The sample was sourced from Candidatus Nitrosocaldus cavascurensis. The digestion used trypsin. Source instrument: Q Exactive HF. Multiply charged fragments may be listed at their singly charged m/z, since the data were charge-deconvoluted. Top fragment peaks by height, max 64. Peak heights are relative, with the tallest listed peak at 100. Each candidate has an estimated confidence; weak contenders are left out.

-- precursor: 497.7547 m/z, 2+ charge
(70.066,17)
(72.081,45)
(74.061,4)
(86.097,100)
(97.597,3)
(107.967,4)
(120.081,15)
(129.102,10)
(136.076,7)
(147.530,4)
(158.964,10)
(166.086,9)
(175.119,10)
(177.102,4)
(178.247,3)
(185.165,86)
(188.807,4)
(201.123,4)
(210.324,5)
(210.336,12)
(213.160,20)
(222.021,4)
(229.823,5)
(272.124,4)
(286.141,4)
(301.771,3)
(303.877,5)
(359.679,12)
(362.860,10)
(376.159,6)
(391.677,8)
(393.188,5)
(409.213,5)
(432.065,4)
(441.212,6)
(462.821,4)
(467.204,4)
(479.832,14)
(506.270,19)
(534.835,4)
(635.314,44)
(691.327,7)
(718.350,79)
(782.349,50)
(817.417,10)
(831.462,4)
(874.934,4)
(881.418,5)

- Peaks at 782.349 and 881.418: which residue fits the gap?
  Taking the difference yields 99.069, in agreement with valine (V), residue mass 99.068.

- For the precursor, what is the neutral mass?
  Multiplying (m/z − 1.00728) by 2 gives a neutral mass of 993.495 Da.

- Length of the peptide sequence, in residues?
  The peptide has 7 residues.

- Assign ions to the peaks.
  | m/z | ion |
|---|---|
| 175.119 | y1 |
| 393.188 | y2 |
| 506.270 | y3 |
| 635.314 | y4 |
| 782.349 | y5 |
| 391.677 | y5^2+ |
| 881.418 | y6 |
| 441.212 | y6^2+ |
| 213.160 | b2 |
| 376.159 | y2-17 |
| 718.350 | y5-64 |
| 359.679 | y5-64^2+ |
| 817.417 | y6-64 |
| 409.213 | y6-64^2+ |
| 185.165 | a2 |
| 72.081 | V immonium |
| 86.097 | L/I immonium |

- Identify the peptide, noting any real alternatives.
  LVM[Oxidation]ELW[Dioxidation]R
ID confidence: probable
Runners-up: nothing close

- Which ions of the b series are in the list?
  b2.

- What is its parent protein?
  DUF1616 domain-containing protein (NCAV_0610, A0A2K5AQ73), residues 180 to 186.

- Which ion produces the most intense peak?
  The ion L/I immonium accounts for m/z 86.097: the immonium ion of leucine or isoleucine.